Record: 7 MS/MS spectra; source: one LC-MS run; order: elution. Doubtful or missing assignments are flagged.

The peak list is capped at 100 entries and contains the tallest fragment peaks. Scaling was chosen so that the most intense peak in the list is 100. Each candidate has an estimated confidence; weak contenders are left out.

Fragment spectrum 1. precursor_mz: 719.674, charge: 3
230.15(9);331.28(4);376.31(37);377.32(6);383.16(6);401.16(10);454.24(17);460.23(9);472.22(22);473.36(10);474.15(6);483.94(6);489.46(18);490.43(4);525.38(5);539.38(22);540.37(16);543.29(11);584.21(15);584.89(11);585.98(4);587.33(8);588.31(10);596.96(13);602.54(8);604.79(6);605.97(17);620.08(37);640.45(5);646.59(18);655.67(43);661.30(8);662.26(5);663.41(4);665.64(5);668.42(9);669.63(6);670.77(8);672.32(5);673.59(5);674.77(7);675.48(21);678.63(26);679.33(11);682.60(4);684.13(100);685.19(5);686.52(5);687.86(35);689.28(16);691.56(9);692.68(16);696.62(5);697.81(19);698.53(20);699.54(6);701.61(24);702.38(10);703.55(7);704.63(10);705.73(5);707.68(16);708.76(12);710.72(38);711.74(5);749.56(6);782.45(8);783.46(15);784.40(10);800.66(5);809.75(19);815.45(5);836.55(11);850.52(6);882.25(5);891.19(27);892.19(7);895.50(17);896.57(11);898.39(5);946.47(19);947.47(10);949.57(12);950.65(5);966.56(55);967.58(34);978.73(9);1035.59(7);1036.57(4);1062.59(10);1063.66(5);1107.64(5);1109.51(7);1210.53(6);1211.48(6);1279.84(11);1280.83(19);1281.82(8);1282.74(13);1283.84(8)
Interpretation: [+229.1629]-NNEPMMYTYDEYK[+229.1629] picked at isotope +1
Est. probability: 0.75
Other contenders: [+229.1629]-N[+0.9840]NEPMMYTYDEYK[+229.1629] - 0.15; [+229.1629]-NN[+0.9840]EPMMYTYDEYK[+229.1629] - 0.10
The extra dalton could be deamidation or an isotope peak.
Organism: Mus musculus
Annotated peaks for the leading candidate:
m/z 376.31: y1
m/z 891.19: b12++
m/z 539.38: y2
m/z 946.47: y5 or b6
m/z 605.97: y7++ or b8++
m/z 783.46: y4
m/z 596.96: b8-H2O++ or y7-H2O++
m/z 668.42: y3
m/z 587.33: b3
m/z 1109.51: b7
m/z 377.32: y1 M+1
m/z 815.45: b5

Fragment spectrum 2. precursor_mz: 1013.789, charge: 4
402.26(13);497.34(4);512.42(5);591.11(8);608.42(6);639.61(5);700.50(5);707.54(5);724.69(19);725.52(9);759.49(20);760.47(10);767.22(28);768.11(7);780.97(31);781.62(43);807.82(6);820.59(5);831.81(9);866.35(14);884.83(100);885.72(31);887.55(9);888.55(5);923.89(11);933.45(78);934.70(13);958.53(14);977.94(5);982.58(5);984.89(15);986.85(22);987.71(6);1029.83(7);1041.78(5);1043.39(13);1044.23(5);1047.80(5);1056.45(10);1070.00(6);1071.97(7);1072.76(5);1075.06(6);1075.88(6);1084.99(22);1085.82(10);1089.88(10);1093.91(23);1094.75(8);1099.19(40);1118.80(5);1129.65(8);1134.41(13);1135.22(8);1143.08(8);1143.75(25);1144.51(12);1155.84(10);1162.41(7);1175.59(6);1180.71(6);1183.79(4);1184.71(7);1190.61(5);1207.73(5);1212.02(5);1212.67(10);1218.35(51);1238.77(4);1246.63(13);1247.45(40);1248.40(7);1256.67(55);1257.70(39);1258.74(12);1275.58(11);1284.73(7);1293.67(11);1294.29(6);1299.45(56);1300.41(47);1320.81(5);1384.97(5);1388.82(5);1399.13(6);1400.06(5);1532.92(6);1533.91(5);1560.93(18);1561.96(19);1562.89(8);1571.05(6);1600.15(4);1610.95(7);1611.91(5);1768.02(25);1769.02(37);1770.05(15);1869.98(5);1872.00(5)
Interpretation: [+229.1629]-GDQGLRGP[+15.9949]PGPP[+15.9949]GLP[+15.9949]GPSGITVPGK[+229.1629]P[+15.9949]GAQGAPGP[+15.9949]P[+15.9949]GFR
Est. probability: 0.20
Other contenders: [+229.1629]-GDQGLRGPP[+15.9949]GP[+15.9949]PGLP[+15.9949]GPSGITVPGK[+229.1629]P[+15.9949]GAQGAPGP[+15.9949]P[+15.9949]GFR - 0.20; [+229.1629]-GDQGLRGP[+15.9949]PGP[+15.9949]PGLP[+15.9949]GPSGITVPGK[+229.1629]P[+15.9949]GAQGAP[+15.9949]GPP[+15.9949]GFR - 0.20; [+229.1629]-GDQGLRGPPGP[+15.9949]P[+15.9949]GLP[+15.9949]GPSGITVPGK[+229.1629]P[+15.9949]GAQGAPGP[+15.9949]P[+15.9949]GFR - 0.05
These differ only in where the modification sits.
Annotated peaks for the leading candidate:
m/z 884.83: y16++
m/z 1256.67: y13
m/z 1257.70: y13 M+1
m/z 780.97: b14++
m/z 1768.02: y16
m/z 1093.91: b21++
m/z 986.85: b19++
m/z 759.49: y7
m/z 724.69: b13++
m/z 1560.93: b14
m/z 984.89: y18++
m/z 866.35: b16++
m/z 402.26: b2
m/z 1246.63: y24++
m/z 1134.41: b22-H2O++
m/z 1043.39: b20++
m/z 1293.67: b37+++
m/z 760.47: y7 M+1
m/z 831.81: y24+++
m/z 887.55: y9
m/z 1143.08: b22++
m/z 1294.29: y25-H2O++
m/z 1532.92: a14
m/z 1180.71: b10
m/z 512.42: b3-H2O
m/z 639.61: b11++
m/z 700.50: b5
m/z 888.55: y9 M+1

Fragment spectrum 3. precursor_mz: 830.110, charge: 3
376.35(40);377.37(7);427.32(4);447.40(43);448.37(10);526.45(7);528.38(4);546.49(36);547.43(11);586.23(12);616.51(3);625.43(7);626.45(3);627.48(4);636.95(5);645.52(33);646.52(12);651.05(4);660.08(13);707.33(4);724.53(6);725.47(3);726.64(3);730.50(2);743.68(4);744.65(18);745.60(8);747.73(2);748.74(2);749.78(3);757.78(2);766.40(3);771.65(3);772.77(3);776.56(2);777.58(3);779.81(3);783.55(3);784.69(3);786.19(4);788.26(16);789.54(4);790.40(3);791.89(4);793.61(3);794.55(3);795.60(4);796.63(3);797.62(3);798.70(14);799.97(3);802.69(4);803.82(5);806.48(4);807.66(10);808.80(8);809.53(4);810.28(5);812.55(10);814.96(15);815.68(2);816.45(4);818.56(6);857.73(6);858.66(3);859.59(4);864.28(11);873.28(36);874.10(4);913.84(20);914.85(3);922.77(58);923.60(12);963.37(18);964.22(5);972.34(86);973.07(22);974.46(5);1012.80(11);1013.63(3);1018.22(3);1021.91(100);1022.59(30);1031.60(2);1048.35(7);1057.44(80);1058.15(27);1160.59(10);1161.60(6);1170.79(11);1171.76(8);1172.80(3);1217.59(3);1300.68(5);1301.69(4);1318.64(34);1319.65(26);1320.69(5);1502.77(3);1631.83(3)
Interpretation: [+229.1629]-VSAENEN[+0.9840]GEGTPSEIVVVAK[+229.1629]
Est. probability: 0.98
Other contenders: none found
Monoisotopic mass: 2487.3110 Da | Intensity explained: 67% | Bonds covered: 15 of 19 | Organism: Mus musculus
Annotated peaks:
m/z 1021.91: b18++
m/z 972.34: b17++
m/z 1057.44: b19++
m/z 922.77: b16++
m/z 447.40: y2
m/z 376.35: y1
m/z 546.49: y3
m/z 873.28: b15++
m/z 1318.64: b11
m/z 645.52: y4
m/z 1319.65: b11 M+1
m/z 744.65: y5
m/z 660.08: b11++
m/z 586.23: y9++
m/z 646.52: y4 M+1
m/z 1170.79: y9
m/z 547.43: y3 M+1
m/z 1012.80: b18-H2O++
m/z 1160.59: b9
m/z 807.66: b14-H2O++
m/z 448.37: y2 M+1
m/z 745.60: y5 M+1
m/z 1171.76: y9 M+1
m/z 377.37: y1 M+1
m/z 1161.60: b9 M+1
m/z 857.73: y6
m/z 1300.68: b11-H2O
m/z 974.46: b7
m/z 859.59: b6
m/z 816.45: b14++
m/z 1301.69: b11-H2O M+1
m/z 616.51: b4
m/z 858.66: y6 M+1
m/z 1502.77: b13
m/z 1217.59: b10
m/z 1631.83: b14
m/z 730.50: b5
m/z 815.68: y14++
m/z 1031.60: b8

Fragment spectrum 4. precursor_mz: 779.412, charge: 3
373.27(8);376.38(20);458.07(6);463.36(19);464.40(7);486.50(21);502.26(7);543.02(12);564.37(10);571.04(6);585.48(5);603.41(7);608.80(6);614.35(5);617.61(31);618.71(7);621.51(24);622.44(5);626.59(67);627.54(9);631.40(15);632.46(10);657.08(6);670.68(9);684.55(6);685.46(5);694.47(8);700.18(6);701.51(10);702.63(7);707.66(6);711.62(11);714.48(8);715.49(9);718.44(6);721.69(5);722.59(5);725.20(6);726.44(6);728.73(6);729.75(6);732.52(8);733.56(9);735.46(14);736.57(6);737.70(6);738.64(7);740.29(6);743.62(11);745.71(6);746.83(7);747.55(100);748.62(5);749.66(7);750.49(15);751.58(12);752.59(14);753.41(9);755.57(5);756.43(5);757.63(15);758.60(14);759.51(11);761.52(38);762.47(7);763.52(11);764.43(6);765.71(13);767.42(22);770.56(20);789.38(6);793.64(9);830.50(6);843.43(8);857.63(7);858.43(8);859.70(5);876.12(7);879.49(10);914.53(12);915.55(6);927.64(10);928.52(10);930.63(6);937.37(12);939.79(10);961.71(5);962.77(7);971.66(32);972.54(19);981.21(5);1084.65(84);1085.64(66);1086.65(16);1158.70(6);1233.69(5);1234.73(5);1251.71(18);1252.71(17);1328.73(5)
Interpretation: [+229.1629]-QNLEEAGLPFQEEGTSK[+229.1629] picked at isotope +1
Est. probability: 0.99
Other contenders: none found
Monoisotopic mass: 2334.2109 Da | Intensity explained: 43% | Bonds covered: 12 of 16 | Organism: Mus musculus
Annotated peaks:
m/z 1084.65: b8
m/z 626.59: y9++
m/z 1085.64: b8 M+1
m/z 971.66: b16-H2O++ or b7
m/z 617.61: y9-H2O++
m/z 621.51: y4
m/z 376.38: y1
m/z 463.36: y2
m/z 1251.71: y9
m/z 1252.71: y9 M+1
m/z 750.49: y5
m/z 914.53: b6
m/z 543.02: b8++
m/z 937.37: b15++
m/z 711.62: y11++
m/z 879.49: y6
m/z 564.37: y3
m/z 793.64: b12++
m/z 843.43: b5
m/z 714.48: b4
m/z 732.52: y5-H2O
m/z 876.12: y14++
m/z 603.41: y4-H2O
m/z 464.40: y2 M+1
m/z 915.55: b6 M+1
m/z 585.48: b3
m/z 1328.73: b10
m/z 1233.69: y9-H2O
m/z 622.44: y4 M+1

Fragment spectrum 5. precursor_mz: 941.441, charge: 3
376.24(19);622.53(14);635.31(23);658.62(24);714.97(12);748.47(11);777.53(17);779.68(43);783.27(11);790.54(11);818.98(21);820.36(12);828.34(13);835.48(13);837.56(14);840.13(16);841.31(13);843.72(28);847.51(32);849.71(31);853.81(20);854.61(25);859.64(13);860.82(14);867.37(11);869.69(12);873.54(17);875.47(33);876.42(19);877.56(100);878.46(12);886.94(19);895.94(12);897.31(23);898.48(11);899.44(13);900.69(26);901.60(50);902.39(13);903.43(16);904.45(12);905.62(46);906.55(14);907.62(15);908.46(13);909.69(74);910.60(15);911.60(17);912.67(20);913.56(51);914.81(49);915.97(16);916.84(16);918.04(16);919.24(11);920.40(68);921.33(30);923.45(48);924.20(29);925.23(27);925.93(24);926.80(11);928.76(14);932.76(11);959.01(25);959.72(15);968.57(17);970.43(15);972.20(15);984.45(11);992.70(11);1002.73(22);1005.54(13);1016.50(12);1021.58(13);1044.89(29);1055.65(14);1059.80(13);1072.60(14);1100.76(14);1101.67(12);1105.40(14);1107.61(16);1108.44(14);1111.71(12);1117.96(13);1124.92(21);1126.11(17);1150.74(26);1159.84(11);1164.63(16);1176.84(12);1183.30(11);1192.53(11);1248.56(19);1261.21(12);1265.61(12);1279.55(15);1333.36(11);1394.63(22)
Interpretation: [+229.1629]-LDW[+3.9949]GDDHDGALEEDDGGGLVM[+15.9949]K[+229.1629]
Est. probability: 0.85
Other contenders: none found
Monoisotopic mass: 2821.3118 Da | Intensity explained: 15% | Bonds covered: 11 of 21 | Organism: Mus musculus
Annotated peaks:
m/z 901.60: b14++
m/z 779.68: b12++
m/z 849.71: y6
m/z 1150.74: b20++
m/z 959.01: b15++
m/z 1394.63: y11
m/z 376.24: y1
m/z 1072.60: b7
m/z 1021.58: y8
m/z 1059.80: y18++
m/z 714.97: b11++
m/z 1265.61: y10
m/z 820.36: b5
m/z 1183.30: y20++

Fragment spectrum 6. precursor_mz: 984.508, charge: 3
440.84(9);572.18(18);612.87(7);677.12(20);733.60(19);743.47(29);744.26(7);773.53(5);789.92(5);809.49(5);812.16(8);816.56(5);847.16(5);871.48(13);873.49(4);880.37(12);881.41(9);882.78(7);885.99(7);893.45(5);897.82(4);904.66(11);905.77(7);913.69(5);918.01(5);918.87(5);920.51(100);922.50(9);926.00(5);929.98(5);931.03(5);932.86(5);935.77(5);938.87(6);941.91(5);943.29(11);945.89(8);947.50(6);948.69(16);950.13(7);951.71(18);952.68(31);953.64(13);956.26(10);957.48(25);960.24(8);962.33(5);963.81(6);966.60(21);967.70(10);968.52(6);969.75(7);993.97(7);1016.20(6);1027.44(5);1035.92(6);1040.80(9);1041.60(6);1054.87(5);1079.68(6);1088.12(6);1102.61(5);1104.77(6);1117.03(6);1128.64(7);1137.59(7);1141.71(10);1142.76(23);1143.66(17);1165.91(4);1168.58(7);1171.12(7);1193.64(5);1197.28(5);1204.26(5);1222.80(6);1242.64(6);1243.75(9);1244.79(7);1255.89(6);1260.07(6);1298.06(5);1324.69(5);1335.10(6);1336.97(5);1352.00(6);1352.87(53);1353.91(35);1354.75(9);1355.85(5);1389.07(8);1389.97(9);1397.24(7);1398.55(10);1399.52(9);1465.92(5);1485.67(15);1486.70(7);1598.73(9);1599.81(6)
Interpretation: [+229.1629]-GTFC[+57.0215]NAC[+57.0215]TTNELPLPSSIK[+229.1629]PER picked at isotope +1
Est. probability: 0.99
Other contenders: none found
Monoisotopic mass: 2949.5094 Da | Intensity explained: 35% | Bonds covered: 12 of 21
Annotated peaks:
m/z 1352.87: y10
m/z 1353.91: y10 M+1
m/z 743.47: b11++
m/z 1142.76: y8
m/z 677.12: y10++
m/z 733.60: y11++
m/z 572.18: y8++
m/z 1143.66: y8 M+1
m/z 1485.67: b11
m/z 871.48: y5
m/z 880.37: b6
m/z 956.26: y15++
m/z 1141.71: b8
m/z 1598.73: b12
m/z 1040.80: b17++
m/z 440.84: b6++
m/z 1389.07: b21++
m/z 1128.64: y18++
m/z 1486.70: b11 M+1
m/z 1242.64: b9
m/z 1599.81: b12 M+1
m/z 1255.89: y9
m/z 809.49: b5
m/z 1465.92: y11

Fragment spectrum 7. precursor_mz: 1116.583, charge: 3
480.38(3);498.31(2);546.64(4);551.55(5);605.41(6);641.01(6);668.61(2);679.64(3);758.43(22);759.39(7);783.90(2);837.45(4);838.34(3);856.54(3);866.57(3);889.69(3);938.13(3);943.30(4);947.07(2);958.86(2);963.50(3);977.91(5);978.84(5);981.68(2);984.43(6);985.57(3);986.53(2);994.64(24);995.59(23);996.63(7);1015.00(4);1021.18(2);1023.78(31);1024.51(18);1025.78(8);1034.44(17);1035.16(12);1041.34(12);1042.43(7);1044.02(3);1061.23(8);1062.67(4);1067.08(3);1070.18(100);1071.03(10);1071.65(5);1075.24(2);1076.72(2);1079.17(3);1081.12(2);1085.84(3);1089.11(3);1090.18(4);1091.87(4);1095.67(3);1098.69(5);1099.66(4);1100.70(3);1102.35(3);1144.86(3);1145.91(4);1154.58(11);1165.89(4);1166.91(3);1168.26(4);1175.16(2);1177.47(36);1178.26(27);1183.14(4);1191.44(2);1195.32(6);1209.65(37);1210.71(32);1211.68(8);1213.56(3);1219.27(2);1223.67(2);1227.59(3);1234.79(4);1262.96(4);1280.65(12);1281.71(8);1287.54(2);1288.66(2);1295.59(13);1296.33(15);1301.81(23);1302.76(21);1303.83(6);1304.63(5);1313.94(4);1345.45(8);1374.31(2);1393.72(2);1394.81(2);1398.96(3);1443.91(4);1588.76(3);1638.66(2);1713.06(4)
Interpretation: [+229.1629]-HIAPAFQPPLPPTDGN[+0.9840]ALAPAGPEPPSQSSR
Est. probability: 0.50
Other contenders: [+229.1629]-HIAPAFQ[+0.9840]PPLPPTDGNALAPAGPEPPSQSSR - 0.25
These differ only in where the modification sits.
Annotated peaks for the leading candidate:
m/z 1070.18: b19++
m/z 1209.65: y12
m/z 1177.47: y24++
m/z 1210.71: y12 M+1
m/z 1023.78: y21++
m/z 994.64: b7
m/z 1301.81: b10
m/z 758.43: y7
m/z 1302.76: b10 M+1
m/z 1034.44: b18++
m/z 1295.59: b24++
m/z 1280.65: y13
m/z 1041.34: y10
m/z 1154.58: b21++
m/z 1281.71: y13 M+1
m/z 759.39: y7 M+1
m/z 1042.43: y10 M+1
m/z 984.43: y9
m/z 985.57: y9 M+1
m/z 856.54: b14++
m/z 866.57: b6
m/z 480.38: b2
m/z 1393.72: y14
m/z 1394.81: y14 M+1

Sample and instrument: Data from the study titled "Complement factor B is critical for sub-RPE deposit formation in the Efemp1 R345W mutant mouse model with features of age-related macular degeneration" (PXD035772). The biological material was derived from Mus musculus. The study tests whether alternative complement pathway factor B (Cfb) is needed for sub-RPE deposit formation in Efemp1 R345W knock-in mice, a model with features of age-related macular degeneration. Eye proteomes from aged mice of different genotypes were compared by TMT11 multiplexed quantitative proteomics. All runs are fractions of one pooled labelled sample. The proteins had been digested by trypsin. Spectra were acquired by CID fragmentation; the instrument was Orbitrap Fusion Lumos. Fragment m/z values are accurate only to about 0.5.